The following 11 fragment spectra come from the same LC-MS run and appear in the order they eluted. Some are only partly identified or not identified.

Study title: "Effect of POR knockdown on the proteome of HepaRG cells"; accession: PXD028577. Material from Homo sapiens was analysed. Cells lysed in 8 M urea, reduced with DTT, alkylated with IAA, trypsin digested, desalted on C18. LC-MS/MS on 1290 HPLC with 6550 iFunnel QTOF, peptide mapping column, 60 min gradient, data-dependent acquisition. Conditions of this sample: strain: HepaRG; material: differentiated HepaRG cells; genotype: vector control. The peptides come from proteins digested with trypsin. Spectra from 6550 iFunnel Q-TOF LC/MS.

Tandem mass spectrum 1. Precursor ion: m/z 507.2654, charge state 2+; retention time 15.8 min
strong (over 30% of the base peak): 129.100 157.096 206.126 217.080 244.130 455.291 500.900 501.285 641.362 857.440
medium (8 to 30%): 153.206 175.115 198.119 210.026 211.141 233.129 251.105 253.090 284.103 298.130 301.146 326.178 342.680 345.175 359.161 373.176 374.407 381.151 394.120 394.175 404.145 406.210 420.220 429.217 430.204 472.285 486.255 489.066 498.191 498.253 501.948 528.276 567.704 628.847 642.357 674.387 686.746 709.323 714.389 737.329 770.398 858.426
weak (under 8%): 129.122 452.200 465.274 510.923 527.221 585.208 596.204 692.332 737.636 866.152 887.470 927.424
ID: GVSEIVQN[-17.0265]GK
Confidence: possible, 50%
Other possibilities: GVSEIVQ[-17.0265]NGK (unlikely, 20%); something unlisted (unlikely, 30%)
The doubt is over which residue is modified.
Ion assignments (top candidate):
129.100: a2
157.096: b2
244.130: b3
301.146: y3
345.175: a4
373.176: b4
420.220: y8-H2O²⁺
429.217: y4
486.255: b5
498.253: prec-H2O²⁺
528.276: y5
641.362: y6
770.398: y7
857.440: y8

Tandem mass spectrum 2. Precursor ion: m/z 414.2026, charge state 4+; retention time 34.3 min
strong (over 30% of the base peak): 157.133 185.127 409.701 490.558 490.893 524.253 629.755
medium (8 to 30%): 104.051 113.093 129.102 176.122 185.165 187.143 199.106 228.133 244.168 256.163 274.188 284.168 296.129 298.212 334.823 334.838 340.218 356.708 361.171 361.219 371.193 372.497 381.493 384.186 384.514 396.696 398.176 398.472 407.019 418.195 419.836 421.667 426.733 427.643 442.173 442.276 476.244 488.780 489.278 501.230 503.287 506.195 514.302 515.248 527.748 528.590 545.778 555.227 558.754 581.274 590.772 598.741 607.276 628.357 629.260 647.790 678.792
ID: AILVDLEPGTMDSVR with a potassium ion in place of a proton (+37.956 Da); the site is not settled
Confidence: likely, 75%
Other possibilities: something unlisted (unlikely, 25%)
Ion assignments:
104.051: imm M
157.133: a2
185.127: b2
274.188: y2
298.212: b3
361.219: y3
409.701: prec-H2O⁴⁺
476.244: y4
607.276: y5
629.260: y11²⁺
678.792: y12²⁺

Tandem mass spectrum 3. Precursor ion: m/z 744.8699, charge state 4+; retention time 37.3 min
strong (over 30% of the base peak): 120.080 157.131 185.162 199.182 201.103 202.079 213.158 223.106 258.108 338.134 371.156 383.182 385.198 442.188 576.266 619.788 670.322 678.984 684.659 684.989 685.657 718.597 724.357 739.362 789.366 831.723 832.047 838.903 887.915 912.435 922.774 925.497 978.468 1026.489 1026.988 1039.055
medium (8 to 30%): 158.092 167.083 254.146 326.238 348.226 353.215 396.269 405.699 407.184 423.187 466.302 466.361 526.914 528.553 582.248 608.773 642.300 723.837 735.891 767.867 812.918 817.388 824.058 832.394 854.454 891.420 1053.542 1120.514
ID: VIISAPSADAPMFVMGVNHEK[+43.0058]YDNSLK
Confidence: unlikely, 30%
Other possibilities: something unlisted (likely, 70%)
Ion assignments:
120.080: imm F
185.162: a2
213.158: b2
258.108: internal-ADA
326.238: b3
371.156: internal-PSAD
442.188: internal-PSADA
466.302: b5-H2O
684.659: y17³⁺
684.989: y17³⁺ 13C
739.362: y6
789.366: y13²⁺
831.723: y22³⁺
838.903: y14²⁺
854.454: b9
912.435: y15²⁺
925.497: b10
1026.489: y17²⁺
1026.988: y17²⁺ 13C

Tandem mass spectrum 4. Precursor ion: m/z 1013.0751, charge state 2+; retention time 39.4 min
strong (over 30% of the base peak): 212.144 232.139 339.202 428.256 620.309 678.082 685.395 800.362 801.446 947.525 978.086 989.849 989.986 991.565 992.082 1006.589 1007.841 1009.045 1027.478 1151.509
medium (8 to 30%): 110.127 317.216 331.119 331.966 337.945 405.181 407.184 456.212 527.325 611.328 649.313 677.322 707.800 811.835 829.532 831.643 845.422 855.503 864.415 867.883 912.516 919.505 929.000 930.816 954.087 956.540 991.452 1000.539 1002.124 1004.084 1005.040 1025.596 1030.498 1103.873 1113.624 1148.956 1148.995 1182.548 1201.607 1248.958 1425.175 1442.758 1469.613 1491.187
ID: LPLQDVYK[+43.0058]IGGIGTVPVGR
Confidence: unlikely, 30%
Other possibilities: something unlisted (likely, 70%)
Ion assignments:
232.139: y2
339.202: internal-PLQ
428.256: y4
527.325: y5
685.395: y7
855.503: y9
912.516: y10
947.525: y18-H2O²⁺
956.540: y18²⁺
1000.539: b8
1004.084: prec-H2O²⁺
1025.596: y11
1113.624: b9

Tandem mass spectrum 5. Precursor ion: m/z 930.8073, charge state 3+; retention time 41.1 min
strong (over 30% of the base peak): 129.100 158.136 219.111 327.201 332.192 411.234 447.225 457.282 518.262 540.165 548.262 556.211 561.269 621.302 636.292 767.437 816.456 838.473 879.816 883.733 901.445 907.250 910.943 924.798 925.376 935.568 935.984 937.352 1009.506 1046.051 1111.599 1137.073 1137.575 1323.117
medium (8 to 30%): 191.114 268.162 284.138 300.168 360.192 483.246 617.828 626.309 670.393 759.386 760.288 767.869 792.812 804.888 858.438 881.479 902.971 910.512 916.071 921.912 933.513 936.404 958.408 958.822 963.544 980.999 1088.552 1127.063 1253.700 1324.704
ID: not identified

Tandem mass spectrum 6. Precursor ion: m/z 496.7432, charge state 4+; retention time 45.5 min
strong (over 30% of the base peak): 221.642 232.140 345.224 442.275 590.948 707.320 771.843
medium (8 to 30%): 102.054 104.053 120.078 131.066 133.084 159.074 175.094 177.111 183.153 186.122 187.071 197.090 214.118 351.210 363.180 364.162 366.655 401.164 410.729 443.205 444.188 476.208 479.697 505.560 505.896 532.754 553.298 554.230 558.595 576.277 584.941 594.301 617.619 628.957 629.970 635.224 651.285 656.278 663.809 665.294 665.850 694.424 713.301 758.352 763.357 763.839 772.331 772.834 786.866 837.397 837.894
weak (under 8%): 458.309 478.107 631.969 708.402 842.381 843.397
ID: VNPTVFFDIAVDGEPLGR with a calcium ion in place of two protons (+37.947 Da); the site is not settled
Confidence: probable, 90%
Other possibilities: none close
Ion assignments:
102.054: imm E
120.078: imm F
186.122: a2
197.090: b2-NH3
214.118: b2
221.642: y4²⁺
232.140: y2
345.224: y3
442.275: y4
476.208: y9²⁺
532.754: y10²⁺
663.809: y12²⁺
786.866: y14²⁺
837.397: y15²⁺
837.894: y15²⁺ 13C

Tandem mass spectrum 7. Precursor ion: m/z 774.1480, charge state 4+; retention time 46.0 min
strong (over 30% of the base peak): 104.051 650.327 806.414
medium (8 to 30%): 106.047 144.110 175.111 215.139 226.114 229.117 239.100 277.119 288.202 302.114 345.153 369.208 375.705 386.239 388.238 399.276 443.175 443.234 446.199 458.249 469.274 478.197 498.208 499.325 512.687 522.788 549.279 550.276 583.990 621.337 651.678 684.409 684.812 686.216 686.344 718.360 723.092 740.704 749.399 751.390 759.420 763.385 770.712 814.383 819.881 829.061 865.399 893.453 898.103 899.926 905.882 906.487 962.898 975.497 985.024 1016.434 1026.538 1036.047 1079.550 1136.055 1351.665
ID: TLK[+43.0058]LTTPTYGDLNHLVSATMSGVTTC[+57.0215]LR
Confidence: unlikely, 30%
Other possibilities: [+43.0058]-TLKLTTPTYGDLNHLVSATMSGVTTC[+57.0215]LR (unlikely, 5%); something unlisted (likely, 65%)
The doubt is over which residue is modified.
Ion assignments (top candidate):
104.051: imm M
215.139: b2
288.202: y2
369.208: b3-NH3
386.239: b3
499.325: b4
522.788: b9-H2O²⁺
549.279: y4
650.327: y5
749.399: y6
763.385: b21³⁺
806.414: y7
893.453: y8
985.024: b18²⁺
1026.538: b19-H2O²⁺
1136.055: b21-NH3²⁺

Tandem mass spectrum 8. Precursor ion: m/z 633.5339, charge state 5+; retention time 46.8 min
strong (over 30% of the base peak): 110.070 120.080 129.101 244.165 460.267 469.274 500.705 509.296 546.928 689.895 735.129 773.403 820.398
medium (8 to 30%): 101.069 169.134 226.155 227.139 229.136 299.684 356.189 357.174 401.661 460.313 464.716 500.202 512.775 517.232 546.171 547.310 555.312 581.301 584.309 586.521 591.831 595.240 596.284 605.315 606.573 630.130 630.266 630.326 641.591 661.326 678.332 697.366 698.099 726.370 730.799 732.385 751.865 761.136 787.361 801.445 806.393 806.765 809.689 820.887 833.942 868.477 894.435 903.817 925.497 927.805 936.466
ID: NLQLDYVDLYLIHFPVSVKPGEEVIPK, carrying a calcium ion in place of two protons (+37.947 Da) at an undetermined site
Confidence: possible, 40%
Other possibilities: something unlisted (possible, 60%)
Ion assignments:
101.069: imm Q
110.070: imm H
120.080: imm F
129.101: y1-H2O
226.155: y2-H2O
227.139: y2-NH3
244.165: y2
356.189: b3
357.174: internal-QLD
460.267: y13³⁺
469.274: b4
509.296: y14³⁺
584.309: b5
591.831: y11²⁺
630.130: prec-NH3⁵⁺
630.326: prec-NH3⁵⁺ 13C
689.895: y13²⁺
697.366: y6-NH3
773.403: y20³⁺
868.477: y8
936.466: b24³⁺

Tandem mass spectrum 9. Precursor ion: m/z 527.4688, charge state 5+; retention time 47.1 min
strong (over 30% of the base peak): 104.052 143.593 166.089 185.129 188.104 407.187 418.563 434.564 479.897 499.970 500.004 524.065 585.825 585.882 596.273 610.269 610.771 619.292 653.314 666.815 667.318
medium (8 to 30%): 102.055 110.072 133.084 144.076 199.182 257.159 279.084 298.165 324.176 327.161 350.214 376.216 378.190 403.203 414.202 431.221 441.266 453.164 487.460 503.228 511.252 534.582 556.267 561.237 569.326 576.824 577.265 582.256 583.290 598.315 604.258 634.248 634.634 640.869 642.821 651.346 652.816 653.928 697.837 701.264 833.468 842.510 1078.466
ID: unknown

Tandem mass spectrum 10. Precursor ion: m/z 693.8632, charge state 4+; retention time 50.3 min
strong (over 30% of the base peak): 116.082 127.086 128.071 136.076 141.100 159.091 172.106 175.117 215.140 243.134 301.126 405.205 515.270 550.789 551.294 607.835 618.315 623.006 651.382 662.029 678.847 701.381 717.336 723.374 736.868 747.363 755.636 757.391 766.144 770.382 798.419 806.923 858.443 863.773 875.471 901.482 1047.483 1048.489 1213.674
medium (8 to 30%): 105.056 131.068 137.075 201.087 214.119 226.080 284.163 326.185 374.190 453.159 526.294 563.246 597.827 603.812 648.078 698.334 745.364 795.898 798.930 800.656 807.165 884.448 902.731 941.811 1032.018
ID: NVRPDYLK[+43.0058]AIWNVINWENVTER
Confidence: probable, 90%
Other possibilities: none close
Ion assignments:
136.076: imm Y
159.091: imm W
175.117: y1
214.119: b2
374.190: y6²⁺
405.205: y3
515.270: b8²⁺
550.789: b9²⁺
551.294: b9²⁺ 13C
618.315: y5
745.364: b6
747.363: y6
757.391: b12²⁺
798.419: b13-NH3²⁺
806.923: b13²⁺
858.443: b7
1047.483: y8
1213.674: b10

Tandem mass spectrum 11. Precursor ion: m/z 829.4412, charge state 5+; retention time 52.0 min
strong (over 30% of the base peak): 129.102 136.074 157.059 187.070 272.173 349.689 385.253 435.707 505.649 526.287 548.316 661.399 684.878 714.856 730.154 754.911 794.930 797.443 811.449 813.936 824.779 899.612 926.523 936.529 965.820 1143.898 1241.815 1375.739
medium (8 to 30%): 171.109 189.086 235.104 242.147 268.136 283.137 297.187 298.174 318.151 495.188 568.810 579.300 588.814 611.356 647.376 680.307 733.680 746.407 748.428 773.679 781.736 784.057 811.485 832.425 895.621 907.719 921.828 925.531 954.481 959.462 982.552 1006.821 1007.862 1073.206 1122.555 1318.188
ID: TGKPLSVELGPGIMGAIFDGIQRPLSDISSQ[+0.9840]TQSIYIPR
Confidence: unlikely, 30%
Other possibilities: TGKPLSVELGPGIMGAIFDGIQRPLSDISSQTQ[+0.9840]SIYIPR (unlikely, 30%); TGKPLSVELGPGIMGAIFDGIQ[+0.9840]RPLSDISSQTQSIYIPR (unlikely, 15%); TGKPLSVELGPGIMGAIFDGIQRPLSDISSQTQSIYIPR with an M+1 precursor (unlikely, 5%); something unlisted (unlikely, 20%)
Ion assignments (top candidate):
136.074: imm Y
242.147: internal-GAI
272.173: y2
298.174: internal-PLS
385.253: y3
526.287: internal-PLSVE
548.316: y4
568.810: b12²⁺
661.399: y5
746.407: b16-NH3²⁺
748.428: y6
754.911: b16²⁺
811.449: b17²⁺
921.828: y25³⁺
925.531: b9
982.552: b10
1318.188: y23²⁺
1375.739: b27²⁺